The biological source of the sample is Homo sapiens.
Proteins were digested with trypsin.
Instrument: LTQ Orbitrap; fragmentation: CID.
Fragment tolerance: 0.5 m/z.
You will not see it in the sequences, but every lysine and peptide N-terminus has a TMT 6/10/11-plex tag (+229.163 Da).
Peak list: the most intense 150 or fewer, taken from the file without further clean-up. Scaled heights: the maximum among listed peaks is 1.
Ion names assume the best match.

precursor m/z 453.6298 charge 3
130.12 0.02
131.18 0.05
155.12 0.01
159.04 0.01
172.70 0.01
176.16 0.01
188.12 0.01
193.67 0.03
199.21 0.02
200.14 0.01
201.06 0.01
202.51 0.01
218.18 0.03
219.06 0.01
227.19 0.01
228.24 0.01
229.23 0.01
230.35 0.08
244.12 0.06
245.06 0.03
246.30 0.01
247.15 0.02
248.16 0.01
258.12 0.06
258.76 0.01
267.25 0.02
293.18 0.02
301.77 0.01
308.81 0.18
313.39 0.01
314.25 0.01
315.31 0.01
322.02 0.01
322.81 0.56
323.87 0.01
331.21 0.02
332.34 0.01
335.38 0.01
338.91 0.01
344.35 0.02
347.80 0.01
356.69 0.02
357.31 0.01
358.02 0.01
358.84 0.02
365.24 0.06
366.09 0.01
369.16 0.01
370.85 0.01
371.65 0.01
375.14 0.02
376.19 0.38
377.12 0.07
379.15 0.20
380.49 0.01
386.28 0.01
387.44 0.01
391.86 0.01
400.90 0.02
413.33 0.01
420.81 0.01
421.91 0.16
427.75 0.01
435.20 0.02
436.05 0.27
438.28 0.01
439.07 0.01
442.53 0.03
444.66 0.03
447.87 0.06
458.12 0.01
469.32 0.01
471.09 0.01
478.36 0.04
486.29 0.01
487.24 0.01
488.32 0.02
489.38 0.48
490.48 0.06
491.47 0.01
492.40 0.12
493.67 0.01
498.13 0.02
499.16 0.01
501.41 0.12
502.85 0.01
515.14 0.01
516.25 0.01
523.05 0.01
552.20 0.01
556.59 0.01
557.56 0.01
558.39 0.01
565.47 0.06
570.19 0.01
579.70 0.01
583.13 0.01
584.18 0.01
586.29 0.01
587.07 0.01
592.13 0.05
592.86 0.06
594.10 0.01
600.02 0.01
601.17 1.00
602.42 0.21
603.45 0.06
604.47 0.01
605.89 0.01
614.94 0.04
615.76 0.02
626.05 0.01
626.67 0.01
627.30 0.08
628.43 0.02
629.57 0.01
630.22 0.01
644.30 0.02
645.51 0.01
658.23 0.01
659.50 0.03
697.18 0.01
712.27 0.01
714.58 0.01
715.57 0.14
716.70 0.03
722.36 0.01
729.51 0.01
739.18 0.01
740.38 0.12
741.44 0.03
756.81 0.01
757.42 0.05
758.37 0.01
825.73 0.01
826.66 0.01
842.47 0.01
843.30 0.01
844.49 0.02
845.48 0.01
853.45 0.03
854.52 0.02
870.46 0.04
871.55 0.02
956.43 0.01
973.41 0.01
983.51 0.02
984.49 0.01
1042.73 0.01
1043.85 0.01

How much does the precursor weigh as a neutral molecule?
Take the m/z, subtract 1.00728, multiply what remains by 3, and you get 1357.868 Da.

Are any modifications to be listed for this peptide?
No, none.

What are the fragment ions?
y1 +K 376.19 | y2 +I 489.38 | y3 +I 602.42 | y4 +I 715.57 | y5 +E 844.49 | b1^2 +R 193.67 | b2^2 +E 258.12 | b3 +E 644.30 | b3^2 322.81 | b4 +I 757.42 | b4^2 379.15 | b5 +I 870.46 | b5^2 436.05 | b6 +I 983.51 | b6^2 492.40 | b3-NH3 627.30 | b4-NH3 740.38 | b5-NH3 853.45 | prec-H2O^3 447.87 | y1 13C 377.12 | y2 13C 490.48 | y3 13C 603.45 | b3-NH3 13C 628.43 | y4 13C 716.70 | b4-NH3 13C 741.44 | b4 13C 758.37 | y5 13C 845.48 | b5-NH3 13C 854.52 | b5 13C 871.55 | b6 13C 984.49

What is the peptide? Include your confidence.
REEIIIK
Probability correct: 0.99

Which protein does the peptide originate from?
Zinc finger CCCH domain-containing protein 13 (ZC3H13, Q5T200), residues 188 to 194.